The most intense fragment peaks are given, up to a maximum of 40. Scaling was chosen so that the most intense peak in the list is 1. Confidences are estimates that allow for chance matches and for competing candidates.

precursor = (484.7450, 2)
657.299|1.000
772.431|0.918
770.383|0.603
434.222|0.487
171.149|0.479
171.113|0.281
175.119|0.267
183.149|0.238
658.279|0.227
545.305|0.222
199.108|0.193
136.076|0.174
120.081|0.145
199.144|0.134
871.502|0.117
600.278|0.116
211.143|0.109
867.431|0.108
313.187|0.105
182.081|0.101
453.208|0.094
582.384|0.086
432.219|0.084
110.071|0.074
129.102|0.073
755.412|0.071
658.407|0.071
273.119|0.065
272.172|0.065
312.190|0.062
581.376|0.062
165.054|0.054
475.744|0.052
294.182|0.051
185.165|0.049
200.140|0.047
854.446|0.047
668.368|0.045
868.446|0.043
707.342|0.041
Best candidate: TPLGFYDR (prob. 0.99)
PTMs: none
Elemental formula: C45H65N11O13
Monoisotopic mass: 967.4763 Da
Precursor error: -0.9 ppm
Matched intensity: 56%
Bonds covered: 6 of 7
Measured neutral mass: 967.475 Da
Residues the ladder does not order: Y6-D7
Fragment annotation:
657.299|1.000 y5
772.431|0.918 ?
770.383|0.603 y6
434.222|0.487 y7(2+)
171.149|0.479 ?
171.113|0.281 a2
175.119|0.267 y1
183.149|0.238 internal PL-CO
658.279|0.227 ?
545.305|0.222 ?
199.108|0.193 b2
136.076|0.174 imm Y
120.081|0.145 imm F
199.144|0.134 ?
871.502|0.117 ?
600.278|0.116 y4
211.143|0.109 internal PL
867.431|0.108 y7
313.187|0.105 ?
182.081|0.101 ?
453.208|0.094 y3
582.384|0.086 ?
432.219|0.084 ?
110.071|0.074 ?
129.102|0.073 ?
755.412|0.071 ?
658.407|0.071 ?
273.119|0.065 y2-NH3
272.172|0.065 ?
312.190|0.062 b3
581.376|0.062 ?
165.054|0.054 ?
475.744|0.052 prec-H2O(2+)
294.182|0.051 b3-H2O
185.165|0.049 ?
200.140|0.047 ?
854.446|0.047 ?
668.368|0.045 ?
868.446|0.043 ?
707.342|0.041 ?

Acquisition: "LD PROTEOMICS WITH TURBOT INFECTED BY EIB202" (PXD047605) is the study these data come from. organism=Scophthalmus maximus. Sample conditions: material: liver lipid droplets; time: 48 hours post-injection; treatment: PBS injection (control). The peptides come from proteins digested with trypsin. The mass spectrometer used was Q Exactive HF, with HCD as the fragmentation method.